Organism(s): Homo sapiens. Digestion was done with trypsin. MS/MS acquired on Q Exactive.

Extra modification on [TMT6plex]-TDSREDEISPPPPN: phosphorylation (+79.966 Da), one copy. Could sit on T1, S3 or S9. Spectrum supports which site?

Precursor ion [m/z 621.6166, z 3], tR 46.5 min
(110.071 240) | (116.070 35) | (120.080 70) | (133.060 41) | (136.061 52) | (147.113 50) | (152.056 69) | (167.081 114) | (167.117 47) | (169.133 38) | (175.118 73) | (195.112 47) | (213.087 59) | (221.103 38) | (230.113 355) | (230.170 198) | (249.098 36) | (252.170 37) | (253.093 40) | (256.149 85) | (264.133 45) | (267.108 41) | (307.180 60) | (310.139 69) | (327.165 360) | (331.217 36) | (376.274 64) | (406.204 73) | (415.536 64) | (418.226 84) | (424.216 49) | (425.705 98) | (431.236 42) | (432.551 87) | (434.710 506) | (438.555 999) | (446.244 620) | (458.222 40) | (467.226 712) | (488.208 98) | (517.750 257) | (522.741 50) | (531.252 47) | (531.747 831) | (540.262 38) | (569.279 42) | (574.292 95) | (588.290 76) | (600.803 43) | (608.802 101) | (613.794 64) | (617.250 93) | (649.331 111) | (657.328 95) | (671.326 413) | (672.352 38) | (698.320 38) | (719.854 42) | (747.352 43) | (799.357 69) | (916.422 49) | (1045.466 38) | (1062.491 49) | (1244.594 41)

Supporting ion data: b6++ at 467.226, b7++ at 531.747 and b8++ at 588.290. Fit: S9, not S3. Judged by b2 at 446.244, b6++ at 467.226 and b7++ at 531.747, the fit is to S9 and not to T1. The modification sits at S9, so the peptide is [TMT6plex]-TDSREDEIS[Phospho]PPPPN.

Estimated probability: 0.99
Annotation: 133.060 (y1); 167.117 (internal-PP-CO); 195.112 (internal-PP); 213.087 (y2-NH3); 230.113 (y2); 230.170 (intact tag); 310.139 (y3-NH3); 327.165 (y3); 331.217 (b1); 406.204 (y4-H2O); 424.216 (y4); 446.244 (b2); 458.222 (b6-H2O++); 467.226 (b6++); 488.208 (internal-DSRE); 522.741 (b7-H2O++); 531.747 (b7++); 588.290 (b8++); 671.326 (b10-H3PO4++); 672.352 (b4-NH3); 719.854 (b11-H3PO4++); 916.422 (b6-NH3); 1045.466 (b7-NH3); 1062.491 (b7); 1244.594 (b9-H3PO4)